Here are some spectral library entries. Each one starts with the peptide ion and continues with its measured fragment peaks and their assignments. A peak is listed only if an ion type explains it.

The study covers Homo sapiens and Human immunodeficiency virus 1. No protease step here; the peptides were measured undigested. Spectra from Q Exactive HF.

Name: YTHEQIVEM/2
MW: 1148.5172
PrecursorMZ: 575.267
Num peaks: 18
84.044 196 Imm-E-18
86.097 845 Imm-L/I
102.055 155 Imm-E
104.053 174 Imm-M
110.071 275 Imm-H
136.076 681 Imm-Y
150.059 512 y1
201.124 107 int(VE-28)
229.118 175 int(VE)
261.090 999 y2-18
279.101 109 y2
531.220 127 b4
659.278 411 b5
744.367 244 a6
772.363 557 b6
843.437 101 a7
871.430 217 b7
1000.471 87 b8
Confidence: 99%